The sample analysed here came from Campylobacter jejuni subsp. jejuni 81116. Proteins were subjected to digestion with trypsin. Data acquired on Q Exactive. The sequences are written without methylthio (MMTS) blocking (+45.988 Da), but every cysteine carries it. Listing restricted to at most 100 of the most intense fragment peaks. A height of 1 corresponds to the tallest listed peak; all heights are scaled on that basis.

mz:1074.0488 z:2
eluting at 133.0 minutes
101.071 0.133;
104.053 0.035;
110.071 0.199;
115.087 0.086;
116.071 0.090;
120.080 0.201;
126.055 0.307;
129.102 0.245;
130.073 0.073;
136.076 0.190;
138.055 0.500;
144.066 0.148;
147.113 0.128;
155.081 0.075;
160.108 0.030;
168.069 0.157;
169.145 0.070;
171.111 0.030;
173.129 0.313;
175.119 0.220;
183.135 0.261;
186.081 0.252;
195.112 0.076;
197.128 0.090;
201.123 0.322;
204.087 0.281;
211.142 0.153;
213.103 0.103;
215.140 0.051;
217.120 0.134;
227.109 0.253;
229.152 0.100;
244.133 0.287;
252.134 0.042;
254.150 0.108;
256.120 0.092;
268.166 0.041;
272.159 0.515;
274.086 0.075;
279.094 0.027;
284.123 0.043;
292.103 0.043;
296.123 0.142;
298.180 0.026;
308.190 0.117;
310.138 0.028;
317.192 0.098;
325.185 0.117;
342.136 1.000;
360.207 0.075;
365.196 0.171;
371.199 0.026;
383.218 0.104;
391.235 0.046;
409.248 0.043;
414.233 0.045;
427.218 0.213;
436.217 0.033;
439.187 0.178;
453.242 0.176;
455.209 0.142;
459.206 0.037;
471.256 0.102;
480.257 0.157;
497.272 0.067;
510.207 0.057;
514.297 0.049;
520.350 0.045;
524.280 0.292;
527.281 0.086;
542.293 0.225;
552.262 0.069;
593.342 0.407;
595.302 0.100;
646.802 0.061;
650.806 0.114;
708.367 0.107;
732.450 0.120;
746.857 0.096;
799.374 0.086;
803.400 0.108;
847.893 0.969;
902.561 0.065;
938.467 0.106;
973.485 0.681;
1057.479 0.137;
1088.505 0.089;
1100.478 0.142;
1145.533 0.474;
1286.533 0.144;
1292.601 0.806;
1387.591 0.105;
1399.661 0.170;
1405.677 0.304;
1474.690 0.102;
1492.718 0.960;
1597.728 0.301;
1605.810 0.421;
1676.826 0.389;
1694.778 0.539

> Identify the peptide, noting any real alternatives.
SLAAQALSIFGDHQDIYAAR
Reliability: secure

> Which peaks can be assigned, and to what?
[(101.071, "imm. Q"), (110.071, "imm. H"), (120.080, "imm. F"), (136.076, "imm. Y"), (173.129, "a2"), (175.119, "y1"), (201.123, "b2"), (254.150, "b3-H2O"), (272.159, "b3"), (317.192, "y3"), (325.185, "b4-H2O"), (453.242, "b5-H2O"), (471.256, "b5"), (480.257, "y4"), (514.297, "a6"), (524.280, "b6-H2O"), (542.293, "b6"), (593.342, "y5"), (646.802, "y11^2+"), (708.367, "y6"), (746.857, "y13^2+"), (803.400, "y14^2+"), (938.467, "y17^2+"), (973.485, "y8"), (1088.505, "y9"), (1145.533, "y10"), (1292.601, "y11"), (1405.677, "y12"), (1474.690, "y13-H2O"), (1492.718, "y13"), (1605.810, "y14"), (1676.826, "y15")]